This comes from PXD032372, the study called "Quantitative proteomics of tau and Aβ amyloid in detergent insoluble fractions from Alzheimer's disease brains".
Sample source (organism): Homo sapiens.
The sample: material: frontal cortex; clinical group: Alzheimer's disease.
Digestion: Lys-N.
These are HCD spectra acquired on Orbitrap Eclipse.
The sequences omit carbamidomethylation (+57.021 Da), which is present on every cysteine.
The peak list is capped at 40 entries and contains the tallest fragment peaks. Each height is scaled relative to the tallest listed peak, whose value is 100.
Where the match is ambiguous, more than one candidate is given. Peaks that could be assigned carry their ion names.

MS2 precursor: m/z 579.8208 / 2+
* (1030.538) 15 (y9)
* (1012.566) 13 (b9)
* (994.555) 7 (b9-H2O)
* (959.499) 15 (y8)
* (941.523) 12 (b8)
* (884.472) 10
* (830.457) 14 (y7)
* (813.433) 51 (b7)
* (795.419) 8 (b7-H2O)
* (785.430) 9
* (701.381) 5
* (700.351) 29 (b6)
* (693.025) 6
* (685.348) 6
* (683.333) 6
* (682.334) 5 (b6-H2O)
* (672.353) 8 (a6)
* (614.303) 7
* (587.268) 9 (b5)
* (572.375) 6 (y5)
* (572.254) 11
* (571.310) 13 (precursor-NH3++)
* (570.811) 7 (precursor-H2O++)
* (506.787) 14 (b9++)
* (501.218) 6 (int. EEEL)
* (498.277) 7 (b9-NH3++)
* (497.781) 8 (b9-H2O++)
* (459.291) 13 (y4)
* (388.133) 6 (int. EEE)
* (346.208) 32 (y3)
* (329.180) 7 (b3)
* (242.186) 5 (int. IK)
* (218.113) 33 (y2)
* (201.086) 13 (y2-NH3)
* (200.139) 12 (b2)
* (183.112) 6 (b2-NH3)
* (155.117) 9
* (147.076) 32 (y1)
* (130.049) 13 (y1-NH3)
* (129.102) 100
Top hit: KAEEELIKAQ [almost certain]
Modified residues: none; Elemental formula: C50H87N13O18; Theoretical neutral mass: 1157.6292 Da; Share of listed intensity explained: 71%